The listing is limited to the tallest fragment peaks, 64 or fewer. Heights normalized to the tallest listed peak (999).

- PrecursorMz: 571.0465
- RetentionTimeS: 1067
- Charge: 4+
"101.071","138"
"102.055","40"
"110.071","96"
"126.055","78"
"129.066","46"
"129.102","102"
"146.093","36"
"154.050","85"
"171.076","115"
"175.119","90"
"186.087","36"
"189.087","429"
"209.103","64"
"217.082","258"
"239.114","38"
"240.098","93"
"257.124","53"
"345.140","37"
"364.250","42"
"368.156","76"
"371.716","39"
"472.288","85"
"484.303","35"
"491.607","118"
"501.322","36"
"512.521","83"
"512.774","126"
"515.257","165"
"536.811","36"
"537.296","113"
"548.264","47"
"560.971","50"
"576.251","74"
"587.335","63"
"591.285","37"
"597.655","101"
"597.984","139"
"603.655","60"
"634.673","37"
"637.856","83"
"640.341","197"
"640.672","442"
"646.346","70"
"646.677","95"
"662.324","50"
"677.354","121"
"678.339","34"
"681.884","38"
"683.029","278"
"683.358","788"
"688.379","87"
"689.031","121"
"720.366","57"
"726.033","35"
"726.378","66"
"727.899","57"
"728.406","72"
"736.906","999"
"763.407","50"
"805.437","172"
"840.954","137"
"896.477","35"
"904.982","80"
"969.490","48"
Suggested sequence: SEQQQAHPTTTESELIAVRR - 0.99
Modified residues: none
Protein: Lysine--tRNA ligase (lysS, B2UQ97)
Location: 2-21
Organism: Akkermansia muciniphila
Measured neutral mass: 2280.157 Da
Fragment matches: 736.906 [y_13(2+)]; 189.087 [a_2]; 217.082 [b_2]; 805.437 [y_14(2+)]; 101.071 [imm(Q)]; 840.954 [y_15(2+)]; 689.031 [y_18(3+)]; 491.607 [y_13(3+)]; 537.296 [y_14(3+)]; 110.071 [imm(H)]; 646.677 [y_17(3+) 13C]; 175.119 [y_1]; 688.379 [y_12(2+)]; 472.288 [y_8(2+)]; 637.856 [y_11(2+)]; 904.982 [y_16(2+)]; 728.406 [y_13-H2O(2+) 13C]; 646.346 [y_17(3+)]; 209.103 [internal AH]; 587.335 [y_10(2+)]; 603.655 [y_16(3+)]; 727.899 [y_13-H2O(2+)]; 257.124 [internal QQ]; 560.971 [y_15(3+)]; 364.250 [y_6(2+)]; 102.055 [imm(E)]; 345.140 [b_3]; 501.322 [y_4]; 536.811 [y_9(2+)]; 484.303 [y_4-NH3]; 896.477 [y_16-NH3(2+)]

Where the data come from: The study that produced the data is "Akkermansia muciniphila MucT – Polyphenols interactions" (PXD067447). The specimen is from Akkermansia muciniphila ATCC BAA-835. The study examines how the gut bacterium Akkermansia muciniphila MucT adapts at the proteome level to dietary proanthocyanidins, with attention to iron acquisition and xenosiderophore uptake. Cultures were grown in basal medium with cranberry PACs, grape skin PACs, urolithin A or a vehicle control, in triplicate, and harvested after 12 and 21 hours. Cell pellets lysed by sonication in Tris buffer, proteins reduced, alkylated and trypsin digested; peptides analysed by nanoLC-MS/MS on an nLC1000 with an Orbitrap Exploris 480. Sample details: strain: MucT (ATCC BAA-835); material: cells; medium: basal medium; treatment: vehicle control; time: 21 h. Protease for the digest: trypsin. Instrument: Orbitrap Exploris 480 (fragmentation by HCD).